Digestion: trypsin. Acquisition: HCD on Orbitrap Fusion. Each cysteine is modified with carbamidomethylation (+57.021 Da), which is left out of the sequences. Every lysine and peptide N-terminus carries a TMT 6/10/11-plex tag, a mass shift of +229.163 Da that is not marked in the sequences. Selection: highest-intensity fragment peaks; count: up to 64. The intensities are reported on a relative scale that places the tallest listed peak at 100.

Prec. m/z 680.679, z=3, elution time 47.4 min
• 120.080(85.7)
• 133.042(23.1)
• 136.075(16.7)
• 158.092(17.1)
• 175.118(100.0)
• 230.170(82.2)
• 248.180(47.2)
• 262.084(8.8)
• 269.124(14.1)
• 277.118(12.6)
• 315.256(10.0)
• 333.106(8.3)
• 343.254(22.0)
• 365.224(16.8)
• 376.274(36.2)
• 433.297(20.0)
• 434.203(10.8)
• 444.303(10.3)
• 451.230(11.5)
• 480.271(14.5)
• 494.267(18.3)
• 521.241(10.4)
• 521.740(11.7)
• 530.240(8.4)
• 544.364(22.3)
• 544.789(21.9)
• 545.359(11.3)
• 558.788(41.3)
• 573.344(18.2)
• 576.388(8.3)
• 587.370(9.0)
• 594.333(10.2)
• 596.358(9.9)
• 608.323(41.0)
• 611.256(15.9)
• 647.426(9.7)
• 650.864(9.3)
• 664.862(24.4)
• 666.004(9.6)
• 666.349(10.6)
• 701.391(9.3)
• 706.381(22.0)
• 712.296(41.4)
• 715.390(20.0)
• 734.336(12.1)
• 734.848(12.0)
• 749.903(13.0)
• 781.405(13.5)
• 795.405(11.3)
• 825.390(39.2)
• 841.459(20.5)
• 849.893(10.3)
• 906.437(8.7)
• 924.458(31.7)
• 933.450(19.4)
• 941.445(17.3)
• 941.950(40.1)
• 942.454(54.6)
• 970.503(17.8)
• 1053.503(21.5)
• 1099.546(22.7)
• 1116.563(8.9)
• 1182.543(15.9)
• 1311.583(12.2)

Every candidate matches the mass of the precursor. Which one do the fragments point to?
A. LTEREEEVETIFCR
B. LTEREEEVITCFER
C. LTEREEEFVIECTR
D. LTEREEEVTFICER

Option B. Totals of matched b and y ions: 16 for A, 22 for B, 14 for C and 16 for D.

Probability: 0.99
Fragment annotation: {"imm. F": 120.080, "imm. C(cam)": 133.042, "y1-NH3+": 158.092, "y1+": 175.118, "tag ion": 230.170, "internal TC": 262.084, "internal FE": 277.118, "a1+": 315.256, "b1+": 343.254, "b4++": 365.224, "y3-NH3+": 434.203, "b2+": 444.303, "y3+": 451.230, "b6++": 494.267, "b7++": 558.788, "b3+": 573.344, "b8++": 608.323, "y4+": 611.256, "b9++": 664.862, "b10-H2O++": 706.381, "y5+": 712.296, "b10++": 715.390, "y11++": 734.336, "b11++": 795.405, "y6+": 825.390, "b5-NH3+": 841.459, "y7-H2O+": 906.437, "y7+": 924.458, "b13++": 933.450, "b6-NH3+": 970.503, "y8+": 1053.503, "b7-NH3+": 1099.546, "b7+": 1116.563, "y9+": 1182.543, "y10+": 1311.583}